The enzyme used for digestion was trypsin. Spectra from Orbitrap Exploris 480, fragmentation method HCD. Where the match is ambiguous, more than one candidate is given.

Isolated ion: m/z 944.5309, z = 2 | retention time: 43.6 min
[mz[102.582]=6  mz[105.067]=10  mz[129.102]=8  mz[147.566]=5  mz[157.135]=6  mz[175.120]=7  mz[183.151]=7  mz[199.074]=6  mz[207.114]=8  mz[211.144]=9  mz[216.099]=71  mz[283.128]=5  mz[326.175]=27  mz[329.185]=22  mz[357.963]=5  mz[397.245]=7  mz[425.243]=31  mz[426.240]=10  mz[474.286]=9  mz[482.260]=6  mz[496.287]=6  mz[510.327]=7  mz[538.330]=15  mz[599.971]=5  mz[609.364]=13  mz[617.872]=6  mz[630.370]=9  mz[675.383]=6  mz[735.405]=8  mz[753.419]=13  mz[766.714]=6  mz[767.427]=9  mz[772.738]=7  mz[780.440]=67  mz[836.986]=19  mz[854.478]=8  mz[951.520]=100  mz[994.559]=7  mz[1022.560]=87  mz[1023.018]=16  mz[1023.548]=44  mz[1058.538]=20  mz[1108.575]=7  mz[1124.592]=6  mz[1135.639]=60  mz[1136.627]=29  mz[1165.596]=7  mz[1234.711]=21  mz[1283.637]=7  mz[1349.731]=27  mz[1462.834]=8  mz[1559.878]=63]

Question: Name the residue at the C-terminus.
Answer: That is arginine (R).

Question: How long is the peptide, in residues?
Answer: Its length is 17 residues.

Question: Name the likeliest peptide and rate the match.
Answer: SQLPIDVIAPSHGVIWR (99%)

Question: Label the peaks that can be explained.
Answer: 951.52 (y8), 1022.56 (y9), 216.10 (b2), 780.44 (y14++), 1559.88 (y14), 1135.64 (y10), 425.24 (int PIDV), 1349.73 (y12), 326.18 (int PID), 329.19 (b3), 1234.71 (y11), 836.99 (y15++), 538.33 (int PIDVI), 609.36 (int PIDVIA), 753.42 (b7), 426.24 (b4), 767.43 (y6), 630.37 (y5), 211.14 (int LP), 474.29 (y3), 735.41 (b7-H2O), 854.48 (y7), 1462.83 (y13), 183.15 (int LP-CO), 175.12 (y1), 675.38 (y12++), 199.07 (b2-NH3)